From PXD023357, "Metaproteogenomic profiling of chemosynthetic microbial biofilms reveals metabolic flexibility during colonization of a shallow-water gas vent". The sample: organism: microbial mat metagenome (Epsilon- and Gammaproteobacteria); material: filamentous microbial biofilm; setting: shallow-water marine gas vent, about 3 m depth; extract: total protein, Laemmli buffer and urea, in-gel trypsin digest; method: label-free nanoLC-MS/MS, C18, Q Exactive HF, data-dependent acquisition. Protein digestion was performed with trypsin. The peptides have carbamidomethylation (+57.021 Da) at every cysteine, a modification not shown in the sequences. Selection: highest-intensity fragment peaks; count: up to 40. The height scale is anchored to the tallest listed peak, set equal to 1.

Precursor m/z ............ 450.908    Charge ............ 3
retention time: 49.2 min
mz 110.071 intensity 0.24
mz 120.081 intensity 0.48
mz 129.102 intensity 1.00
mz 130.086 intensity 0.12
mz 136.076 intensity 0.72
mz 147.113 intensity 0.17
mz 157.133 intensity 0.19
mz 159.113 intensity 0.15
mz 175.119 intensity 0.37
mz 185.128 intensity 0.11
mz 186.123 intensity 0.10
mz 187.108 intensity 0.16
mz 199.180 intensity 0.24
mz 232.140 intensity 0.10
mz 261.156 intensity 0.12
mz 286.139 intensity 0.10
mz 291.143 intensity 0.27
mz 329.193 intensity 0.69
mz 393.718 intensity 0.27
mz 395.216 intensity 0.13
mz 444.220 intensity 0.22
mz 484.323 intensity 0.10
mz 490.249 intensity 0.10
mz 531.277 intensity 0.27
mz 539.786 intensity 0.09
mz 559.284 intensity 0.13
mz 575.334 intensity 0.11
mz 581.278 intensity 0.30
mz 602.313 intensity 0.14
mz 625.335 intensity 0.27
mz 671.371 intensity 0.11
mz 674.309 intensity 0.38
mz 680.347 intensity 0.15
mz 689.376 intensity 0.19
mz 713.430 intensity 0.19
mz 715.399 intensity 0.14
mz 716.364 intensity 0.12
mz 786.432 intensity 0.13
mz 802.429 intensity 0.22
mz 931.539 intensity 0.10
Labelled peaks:
175.119  y1
329.193  y3
444.220  y4
581.278  y5
291.143  y5^2
680.347  y6
490.249  y9^2
539.786  y10^2
186.123  b2
671.371  b7
531.277  b11-18^2
286.139  int VDA
110.071  imm(H)
Proposed sequence: KGSVDALVHDGPR, very strong, 99%
PTMs: none
Bonds covered: 8 of 12